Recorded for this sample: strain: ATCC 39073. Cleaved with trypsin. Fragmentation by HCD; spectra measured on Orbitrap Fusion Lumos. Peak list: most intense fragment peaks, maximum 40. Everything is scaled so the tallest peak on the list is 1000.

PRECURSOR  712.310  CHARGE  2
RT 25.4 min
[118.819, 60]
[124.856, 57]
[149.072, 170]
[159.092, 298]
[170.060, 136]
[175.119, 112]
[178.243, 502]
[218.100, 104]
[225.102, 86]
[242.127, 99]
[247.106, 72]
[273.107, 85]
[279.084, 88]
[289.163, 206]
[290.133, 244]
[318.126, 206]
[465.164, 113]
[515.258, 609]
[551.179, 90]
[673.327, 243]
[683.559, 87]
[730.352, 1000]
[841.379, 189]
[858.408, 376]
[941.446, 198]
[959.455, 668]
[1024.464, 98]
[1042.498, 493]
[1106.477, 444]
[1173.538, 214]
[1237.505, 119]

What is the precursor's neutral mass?
Neutral mass = 2 × (m/z − 1.00728) = 1422.605 Da.

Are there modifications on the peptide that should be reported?
Yes, the peptide has oxidation on M3.

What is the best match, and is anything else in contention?
WMM[+15.9949]TQGGTPENR
ID confidence: 0.99

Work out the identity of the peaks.
159.09 W immonium, 175.12 y1, 279.08 MM[+15.9949] internal, 289.16 y2, 290.13 a2, 318.13 b2, 465.16 b3, 515.26 y4, 673.33 y6, 730.35 y7, 841.38 y8-17, 858.41 y8, 941.45 y9-18, 959.46 y9, 1042.50 y10-64, 1173.54 y11-64